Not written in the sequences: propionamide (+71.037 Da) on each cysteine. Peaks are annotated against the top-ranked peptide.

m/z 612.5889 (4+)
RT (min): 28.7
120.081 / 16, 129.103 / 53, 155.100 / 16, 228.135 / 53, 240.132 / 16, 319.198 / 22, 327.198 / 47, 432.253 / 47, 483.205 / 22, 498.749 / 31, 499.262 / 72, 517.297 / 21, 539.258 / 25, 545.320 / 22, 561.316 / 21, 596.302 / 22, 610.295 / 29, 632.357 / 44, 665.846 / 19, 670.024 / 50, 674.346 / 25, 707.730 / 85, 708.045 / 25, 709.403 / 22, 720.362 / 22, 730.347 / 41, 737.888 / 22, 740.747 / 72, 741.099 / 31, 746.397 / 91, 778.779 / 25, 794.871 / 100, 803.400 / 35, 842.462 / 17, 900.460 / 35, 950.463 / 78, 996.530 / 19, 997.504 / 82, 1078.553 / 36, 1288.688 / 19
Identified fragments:
707.730  y20+++
950.463  y8
740.747  y21+++
228.135  b2
670.024  y19+++
327.198  b3
1078.553  y9
803.400  y7
674.346  y6
1288.688  y11
120.081  F immonium
Interpretation: LNVLGRPGPPSAPIKFEEIGAER
Est. probability: 0.90
Error: -2.8 ppm; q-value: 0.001; Source protein: Titin (A0A8P4FY84); Precursor neutral mass: 2446.326 Da; Order taken from the database: L1-N2, G5-A12, P13-I14, E18-R23

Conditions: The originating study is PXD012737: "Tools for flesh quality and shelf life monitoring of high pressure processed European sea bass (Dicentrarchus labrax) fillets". Species: Dicentrarchus labrax. The study tests how high pressure processing (600 MPa, 25 °C, 5 min) affects the quality and shelf life of European sea bass fillets stored at 2 °C, compared with unprocessed control fillets. Label-free SWATH-MS proteomics was run on pooled myofibrillar and sarcoplasmic protein extracts from control and processed fillets after short-term and long-term storage. The sample: run type: pooled QC. The enzyme used for digestion was trypsin. Mass spectrometer: TripleTOF 5600.